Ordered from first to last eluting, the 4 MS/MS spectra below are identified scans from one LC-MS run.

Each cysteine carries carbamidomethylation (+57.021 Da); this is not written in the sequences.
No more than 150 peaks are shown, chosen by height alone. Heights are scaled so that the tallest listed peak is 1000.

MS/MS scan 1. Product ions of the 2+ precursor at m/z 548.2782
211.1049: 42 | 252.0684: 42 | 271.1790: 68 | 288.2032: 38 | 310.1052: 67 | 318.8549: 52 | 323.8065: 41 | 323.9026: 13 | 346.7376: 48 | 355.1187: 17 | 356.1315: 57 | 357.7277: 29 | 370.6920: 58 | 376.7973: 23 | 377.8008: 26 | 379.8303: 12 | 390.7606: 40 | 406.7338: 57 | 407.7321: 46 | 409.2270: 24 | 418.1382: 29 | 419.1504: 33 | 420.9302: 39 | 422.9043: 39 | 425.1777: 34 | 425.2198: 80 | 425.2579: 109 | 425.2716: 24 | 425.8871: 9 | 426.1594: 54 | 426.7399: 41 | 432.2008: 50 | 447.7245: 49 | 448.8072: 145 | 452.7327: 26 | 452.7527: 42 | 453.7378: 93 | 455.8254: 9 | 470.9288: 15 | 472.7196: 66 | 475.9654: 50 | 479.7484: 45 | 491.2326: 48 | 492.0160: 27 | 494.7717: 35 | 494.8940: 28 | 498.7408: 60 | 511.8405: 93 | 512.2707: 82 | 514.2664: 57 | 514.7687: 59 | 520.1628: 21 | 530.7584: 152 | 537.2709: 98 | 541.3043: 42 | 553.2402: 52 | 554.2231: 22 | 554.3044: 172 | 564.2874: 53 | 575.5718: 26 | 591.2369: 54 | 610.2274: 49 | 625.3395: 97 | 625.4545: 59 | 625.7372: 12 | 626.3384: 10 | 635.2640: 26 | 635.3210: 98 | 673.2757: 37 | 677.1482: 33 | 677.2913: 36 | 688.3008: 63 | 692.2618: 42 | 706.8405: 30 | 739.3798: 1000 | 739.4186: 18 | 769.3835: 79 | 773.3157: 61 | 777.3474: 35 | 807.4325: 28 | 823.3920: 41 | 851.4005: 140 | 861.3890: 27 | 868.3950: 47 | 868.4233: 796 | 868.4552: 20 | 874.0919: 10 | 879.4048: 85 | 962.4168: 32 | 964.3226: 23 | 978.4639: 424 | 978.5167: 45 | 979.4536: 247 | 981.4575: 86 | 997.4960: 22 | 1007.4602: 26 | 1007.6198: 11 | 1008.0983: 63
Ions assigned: [(288.2032, "y2+ +IR"), (425.2579, "y3+ +H"), (554.3044, "y4+ +E"), (625.3395, "y5+ +A"), (739.3798, "y6+ +N"), (868.4233, "y7+ +E"), (498.7408, "y8++ +Q"), (271.1790, "y2-NH3+"), (537.2709, "y4-NH3+"), (851.4005, "y7-NH3+"), (978.4639, "y8-H2O+"), (979.4536, "y8-NH3+"), (211.1049, "b2-NH3+"), (626.3384, "y5+ isotope")]
Matches: {"VQENAEHIR": "99%"}

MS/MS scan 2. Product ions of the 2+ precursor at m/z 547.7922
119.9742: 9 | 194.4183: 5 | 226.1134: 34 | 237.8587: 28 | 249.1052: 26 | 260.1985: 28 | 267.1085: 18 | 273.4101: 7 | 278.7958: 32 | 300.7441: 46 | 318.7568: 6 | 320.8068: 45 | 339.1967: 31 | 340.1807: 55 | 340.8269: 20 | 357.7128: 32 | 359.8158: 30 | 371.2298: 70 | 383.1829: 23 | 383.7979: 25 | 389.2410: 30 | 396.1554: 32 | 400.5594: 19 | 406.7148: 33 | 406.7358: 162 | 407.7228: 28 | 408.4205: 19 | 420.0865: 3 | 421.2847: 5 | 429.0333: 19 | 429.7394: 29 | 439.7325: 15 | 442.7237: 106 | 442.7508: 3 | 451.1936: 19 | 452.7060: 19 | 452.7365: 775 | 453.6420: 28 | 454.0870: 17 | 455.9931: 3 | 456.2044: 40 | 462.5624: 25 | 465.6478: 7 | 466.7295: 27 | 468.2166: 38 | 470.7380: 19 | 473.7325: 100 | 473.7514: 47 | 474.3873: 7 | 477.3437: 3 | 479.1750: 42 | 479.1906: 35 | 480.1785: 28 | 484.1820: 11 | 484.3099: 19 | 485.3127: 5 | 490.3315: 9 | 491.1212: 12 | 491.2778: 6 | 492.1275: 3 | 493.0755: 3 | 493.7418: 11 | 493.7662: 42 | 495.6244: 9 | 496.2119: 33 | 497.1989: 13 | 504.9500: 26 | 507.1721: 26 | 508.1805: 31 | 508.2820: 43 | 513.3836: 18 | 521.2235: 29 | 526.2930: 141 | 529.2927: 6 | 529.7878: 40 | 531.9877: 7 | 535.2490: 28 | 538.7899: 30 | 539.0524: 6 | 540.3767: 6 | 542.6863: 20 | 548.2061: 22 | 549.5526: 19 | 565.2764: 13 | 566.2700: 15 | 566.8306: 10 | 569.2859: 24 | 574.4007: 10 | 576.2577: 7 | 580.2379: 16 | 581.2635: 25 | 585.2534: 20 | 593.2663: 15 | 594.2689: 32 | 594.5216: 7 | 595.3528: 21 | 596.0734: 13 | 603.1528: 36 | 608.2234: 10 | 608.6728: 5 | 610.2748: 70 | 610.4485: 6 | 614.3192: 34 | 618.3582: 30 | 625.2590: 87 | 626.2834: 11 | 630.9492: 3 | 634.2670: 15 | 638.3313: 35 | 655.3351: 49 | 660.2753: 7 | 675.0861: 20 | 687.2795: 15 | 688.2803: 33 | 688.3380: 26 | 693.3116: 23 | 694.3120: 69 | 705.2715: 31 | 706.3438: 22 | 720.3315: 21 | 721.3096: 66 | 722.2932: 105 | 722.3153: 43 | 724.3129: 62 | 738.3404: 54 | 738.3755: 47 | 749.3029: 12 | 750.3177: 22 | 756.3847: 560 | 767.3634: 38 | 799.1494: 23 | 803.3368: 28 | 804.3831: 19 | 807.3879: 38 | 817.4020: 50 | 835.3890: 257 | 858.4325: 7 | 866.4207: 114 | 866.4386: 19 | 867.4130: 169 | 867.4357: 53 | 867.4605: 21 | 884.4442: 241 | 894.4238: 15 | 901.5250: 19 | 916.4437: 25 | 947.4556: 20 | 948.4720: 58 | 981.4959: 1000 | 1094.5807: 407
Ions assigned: [(260.1985, "y2+ +LK"), (389.2410, "y3+ +E"), (526.2930, "y4+ +H"), (655.3351, "y5+ +E"), (756.3847, "y6+ +T"), (884.4442, "y7+ +Q"), (442.7237, "y7++"), (981.4959, "y8+ +P"), (339.1967, "b3+ +LPQ"), (569.2859, "b5+ +TE"), (706.3438, "b6+ +H"), (835.3890, "b7+ +E"), (948.4720, "b8+ +L"), (371.2298, "y3-H2O+"), (508.2820, "y4-H2O+"), (738.3755, "y6-H2O+"), (866.4386, "y7-H2O+"), (867.4130, "y7-NH3+"), (688.3380, "b6-H2O+"), (538.7899, "precursor-H2O++"), (1094.5807, "precursor+"), (267.1085, "internal EH"), (456.2044, "internal PQTE"), (496.2119, "internal QTEH"), (497.1989, "internal TEHE"), (593.2663, "internal PQTEH")]
Matches: {"LPQTEHELK": "99%"}

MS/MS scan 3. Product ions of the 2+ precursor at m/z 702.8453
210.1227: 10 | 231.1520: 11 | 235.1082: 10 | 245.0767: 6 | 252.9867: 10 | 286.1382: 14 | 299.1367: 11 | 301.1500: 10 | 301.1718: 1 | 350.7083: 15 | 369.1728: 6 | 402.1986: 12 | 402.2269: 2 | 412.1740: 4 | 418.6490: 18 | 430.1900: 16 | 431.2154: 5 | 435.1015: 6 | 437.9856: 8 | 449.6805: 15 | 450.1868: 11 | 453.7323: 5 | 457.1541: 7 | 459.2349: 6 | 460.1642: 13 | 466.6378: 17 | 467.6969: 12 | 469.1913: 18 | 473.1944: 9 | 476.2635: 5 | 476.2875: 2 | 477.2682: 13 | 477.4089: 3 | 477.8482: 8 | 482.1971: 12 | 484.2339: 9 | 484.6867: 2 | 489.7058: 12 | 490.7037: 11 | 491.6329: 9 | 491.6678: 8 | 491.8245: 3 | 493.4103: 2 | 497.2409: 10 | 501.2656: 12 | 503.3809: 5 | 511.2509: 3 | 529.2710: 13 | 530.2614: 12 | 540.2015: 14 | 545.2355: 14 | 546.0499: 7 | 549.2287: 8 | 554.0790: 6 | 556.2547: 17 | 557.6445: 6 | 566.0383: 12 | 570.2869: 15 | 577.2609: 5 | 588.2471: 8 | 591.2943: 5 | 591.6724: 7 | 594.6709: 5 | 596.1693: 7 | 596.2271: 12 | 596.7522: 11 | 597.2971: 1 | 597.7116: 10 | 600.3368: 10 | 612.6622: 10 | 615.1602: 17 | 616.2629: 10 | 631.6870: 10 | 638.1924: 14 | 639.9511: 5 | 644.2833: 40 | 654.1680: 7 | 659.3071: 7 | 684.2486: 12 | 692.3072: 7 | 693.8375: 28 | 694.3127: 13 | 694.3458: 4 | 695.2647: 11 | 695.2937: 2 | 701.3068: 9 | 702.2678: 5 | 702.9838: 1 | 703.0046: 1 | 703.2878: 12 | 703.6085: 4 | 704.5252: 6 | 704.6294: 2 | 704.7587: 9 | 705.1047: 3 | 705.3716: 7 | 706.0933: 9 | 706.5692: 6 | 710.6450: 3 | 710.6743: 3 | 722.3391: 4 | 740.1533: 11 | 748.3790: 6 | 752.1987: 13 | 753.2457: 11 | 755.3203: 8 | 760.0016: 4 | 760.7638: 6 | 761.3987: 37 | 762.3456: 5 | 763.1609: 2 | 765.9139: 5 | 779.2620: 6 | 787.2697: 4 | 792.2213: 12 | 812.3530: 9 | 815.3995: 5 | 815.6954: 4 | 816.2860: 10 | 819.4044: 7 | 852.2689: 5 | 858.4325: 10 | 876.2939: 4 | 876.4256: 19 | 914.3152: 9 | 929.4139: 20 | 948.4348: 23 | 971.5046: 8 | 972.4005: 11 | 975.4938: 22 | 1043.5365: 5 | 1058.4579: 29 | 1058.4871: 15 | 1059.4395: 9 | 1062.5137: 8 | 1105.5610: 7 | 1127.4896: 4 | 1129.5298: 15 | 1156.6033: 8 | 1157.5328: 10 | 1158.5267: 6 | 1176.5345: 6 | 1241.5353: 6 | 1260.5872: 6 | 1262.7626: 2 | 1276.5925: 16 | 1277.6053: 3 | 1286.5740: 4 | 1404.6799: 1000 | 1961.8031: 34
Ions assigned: [(476.2635, "y4+"), (591.2943, "y5+ +D"), (761.3987, "y7+ +GI"), (876.4256, "y8+ +D"), (975.4938, "y9+ +V"), (1276.5925, "y12+ +GDE"), (301.1500, "b3+ +KGD"), (430.1900, "b4+ +E"), (644.2833, "b6+ +VD"), (929.4139, "b9+ +GID"), (1058.4579, "b10+ +E"), (1157.5328, "b11+ +V"), (511.2509, "b5-H2O+"), (1241.5353, "b12-NH3+"), (402.1986, "a4+"), (1129.5298, "a11+"), (693.8375, "precursor-H2O++"), (1404.6799, "precursor+"), (1158.5267, "b11+ isotope"), (1277.6053, "y12+ isotope")]
Matches: {"KGDEVDGIDEVTK": "90%"}

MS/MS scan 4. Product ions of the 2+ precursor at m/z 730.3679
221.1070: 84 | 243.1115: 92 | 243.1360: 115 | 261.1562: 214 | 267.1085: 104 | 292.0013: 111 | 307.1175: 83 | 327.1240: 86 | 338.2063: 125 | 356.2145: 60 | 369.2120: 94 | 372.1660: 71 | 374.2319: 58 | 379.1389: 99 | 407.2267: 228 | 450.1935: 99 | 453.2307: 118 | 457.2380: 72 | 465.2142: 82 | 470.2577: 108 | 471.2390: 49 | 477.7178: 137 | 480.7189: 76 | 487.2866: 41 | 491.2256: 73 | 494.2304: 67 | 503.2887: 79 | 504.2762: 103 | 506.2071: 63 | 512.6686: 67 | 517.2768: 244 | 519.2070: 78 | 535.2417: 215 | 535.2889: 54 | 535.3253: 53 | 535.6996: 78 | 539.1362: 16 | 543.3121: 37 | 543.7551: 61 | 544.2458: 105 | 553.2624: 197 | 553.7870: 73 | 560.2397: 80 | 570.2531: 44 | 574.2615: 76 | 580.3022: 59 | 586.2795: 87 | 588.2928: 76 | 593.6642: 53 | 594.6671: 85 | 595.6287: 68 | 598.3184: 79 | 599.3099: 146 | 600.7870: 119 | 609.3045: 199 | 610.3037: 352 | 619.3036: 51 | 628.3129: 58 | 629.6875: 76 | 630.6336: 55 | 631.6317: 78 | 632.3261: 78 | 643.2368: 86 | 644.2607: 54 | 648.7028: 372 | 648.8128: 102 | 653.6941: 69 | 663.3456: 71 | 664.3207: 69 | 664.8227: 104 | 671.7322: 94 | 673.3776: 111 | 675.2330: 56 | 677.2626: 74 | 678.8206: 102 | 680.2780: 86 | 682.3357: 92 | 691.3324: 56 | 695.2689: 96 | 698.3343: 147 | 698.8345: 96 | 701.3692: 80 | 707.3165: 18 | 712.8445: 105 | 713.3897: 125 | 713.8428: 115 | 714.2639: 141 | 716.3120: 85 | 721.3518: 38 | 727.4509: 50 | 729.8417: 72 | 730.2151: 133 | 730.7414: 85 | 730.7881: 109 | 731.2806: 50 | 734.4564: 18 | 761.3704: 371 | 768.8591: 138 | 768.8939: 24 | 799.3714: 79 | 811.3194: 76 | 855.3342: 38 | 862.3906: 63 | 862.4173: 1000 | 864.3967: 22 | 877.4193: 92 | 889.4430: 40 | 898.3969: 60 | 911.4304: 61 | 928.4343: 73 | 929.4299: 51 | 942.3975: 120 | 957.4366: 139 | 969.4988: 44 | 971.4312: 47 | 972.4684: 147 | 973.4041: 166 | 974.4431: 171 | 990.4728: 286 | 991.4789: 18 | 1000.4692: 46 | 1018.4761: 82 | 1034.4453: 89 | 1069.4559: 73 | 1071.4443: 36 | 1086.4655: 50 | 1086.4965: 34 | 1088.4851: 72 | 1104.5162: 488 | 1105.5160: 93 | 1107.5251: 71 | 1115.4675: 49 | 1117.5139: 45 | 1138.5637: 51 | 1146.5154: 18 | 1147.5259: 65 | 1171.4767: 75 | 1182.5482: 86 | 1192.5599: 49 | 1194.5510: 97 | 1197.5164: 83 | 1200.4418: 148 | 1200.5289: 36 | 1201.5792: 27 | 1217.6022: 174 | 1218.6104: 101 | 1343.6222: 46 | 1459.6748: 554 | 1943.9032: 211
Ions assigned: [(261.1562, "y2+ +NK"), (503.2887, "y4+ +EI"), (632.3261, "y5+ +E"), (761.3704, "y6+ +E"), (862.4173, "y7+ +T"), (990.4728, "y8+ +Q"), (1104.5162, "y9+ +N"), (1217.6022, "y10+ +L"), (609.3045, "y10++"), (243.1360, "b2+ +EL"), (356.2145, "b3+ +L"), (470.2577, "b4+ +N"), (598.3184, "b5+ +Q"), (1086.4965, "b9+"), (972.4684, "y8-H2O+"), (543.7551, "y9-H2O++"), (544.2458, "y9-NH3++"), (600.7870, "y10-NH3++"), (338.2063, "b3-H2O+"), (453.2307, "b4-NH3+"), (580.3022, "b5-H2O+"), (682.3357, "b6-NH3+"), (1069.4559, "b9-NH3+"), (1182.5482, "b10-NH3+"), (721.3518, "precursor-H2O++"), (457.2380, "internal LNQT"), (991.4789, "y8+ isotope"), (1105.5160, "y9+ isotope"), (1218.6104, "y10+ isotope")]
Matches: {"ELLNQTEEEINK": "99%"}

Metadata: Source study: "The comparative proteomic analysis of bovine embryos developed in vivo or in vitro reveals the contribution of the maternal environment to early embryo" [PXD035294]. The sample analysed here came from Bos taurus. Enzyme: trypsin. Source instrument: timsTOF.